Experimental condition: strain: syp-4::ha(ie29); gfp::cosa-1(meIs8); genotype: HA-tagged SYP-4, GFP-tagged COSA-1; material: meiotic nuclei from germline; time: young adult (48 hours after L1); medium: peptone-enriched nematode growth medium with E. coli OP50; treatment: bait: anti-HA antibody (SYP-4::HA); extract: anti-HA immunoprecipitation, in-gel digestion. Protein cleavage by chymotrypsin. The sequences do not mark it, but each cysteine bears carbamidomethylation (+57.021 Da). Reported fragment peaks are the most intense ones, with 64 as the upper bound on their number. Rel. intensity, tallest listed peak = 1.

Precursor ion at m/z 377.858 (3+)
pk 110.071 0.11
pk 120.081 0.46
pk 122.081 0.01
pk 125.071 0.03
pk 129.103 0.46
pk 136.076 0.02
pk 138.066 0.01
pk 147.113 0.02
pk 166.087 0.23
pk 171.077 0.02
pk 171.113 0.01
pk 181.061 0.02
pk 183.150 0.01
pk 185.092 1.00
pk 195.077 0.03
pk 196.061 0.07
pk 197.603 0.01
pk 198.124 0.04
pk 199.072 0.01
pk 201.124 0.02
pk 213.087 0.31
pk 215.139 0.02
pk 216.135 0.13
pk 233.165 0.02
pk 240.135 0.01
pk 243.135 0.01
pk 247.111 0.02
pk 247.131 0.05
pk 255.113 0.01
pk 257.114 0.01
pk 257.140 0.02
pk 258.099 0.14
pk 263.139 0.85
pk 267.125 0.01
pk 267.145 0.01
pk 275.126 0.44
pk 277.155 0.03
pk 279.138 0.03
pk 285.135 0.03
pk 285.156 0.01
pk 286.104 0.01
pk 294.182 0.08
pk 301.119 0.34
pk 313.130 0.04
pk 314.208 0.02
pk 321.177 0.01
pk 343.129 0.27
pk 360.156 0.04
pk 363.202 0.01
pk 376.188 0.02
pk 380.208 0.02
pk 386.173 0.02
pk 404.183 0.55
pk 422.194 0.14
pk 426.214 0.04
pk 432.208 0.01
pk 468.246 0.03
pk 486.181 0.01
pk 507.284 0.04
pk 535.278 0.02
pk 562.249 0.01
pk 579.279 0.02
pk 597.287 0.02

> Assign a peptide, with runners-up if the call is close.
HHFLESSKF [99%]

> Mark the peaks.
110.071 imm(H), 120.081 imm(F), 138.066 b2++, 166.087 y1, 247.131 a2, 257.114 b2-H2O, 275.126 b2, 277.155 y2-NH3, 294.182 y2, 363.202 y3-H2O, 404.183 b3-H2O, 422.194 b3, 432.208 internal ESSK, 468.246 y4, 507.284 a4, 535.278 b4, 579.279 y5-H2O, 597.287 y5